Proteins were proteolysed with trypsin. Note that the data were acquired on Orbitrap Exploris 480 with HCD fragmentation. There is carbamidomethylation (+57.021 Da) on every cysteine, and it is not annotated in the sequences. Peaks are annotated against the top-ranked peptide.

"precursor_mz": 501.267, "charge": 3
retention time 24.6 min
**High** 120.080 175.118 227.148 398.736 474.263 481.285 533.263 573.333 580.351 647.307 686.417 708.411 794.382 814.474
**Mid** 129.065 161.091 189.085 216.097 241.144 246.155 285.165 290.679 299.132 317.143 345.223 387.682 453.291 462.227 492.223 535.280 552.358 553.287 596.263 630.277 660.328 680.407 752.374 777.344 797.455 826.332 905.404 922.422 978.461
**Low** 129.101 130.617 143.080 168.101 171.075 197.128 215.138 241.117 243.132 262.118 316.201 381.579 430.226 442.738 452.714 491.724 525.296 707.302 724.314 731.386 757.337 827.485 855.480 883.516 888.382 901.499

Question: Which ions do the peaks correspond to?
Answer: 120.080 F immonium, 481.285 b4, 647.307 y6, 580.351 b5, 708.411 b6, 175.118 y1, 794.382 y7, 533.263 y5, 462.227 y4, 241.144 b4^2, 246.155 y2, 285.165 b2, 552.358 a5, 905.404 y8-NH3, 777.344 y7-NH3, 290.679 b5^2, 453.291 a4, 630.277 y6-NH3, 922.422 y8, 855.480 b7, 452.714 y8-H2O^2, 827.485 a7, 197.128 int. PV, 262.118 int. FN

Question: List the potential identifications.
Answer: RQPVVQFNASEAR
Match confidence: 99%

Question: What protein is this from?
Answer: Tat-binding homolog 7 (lex-1, P54816), residues 270 to 282.

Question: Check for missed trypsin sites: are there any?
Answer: The enzyme failed to cut after R1, giving a count of 1.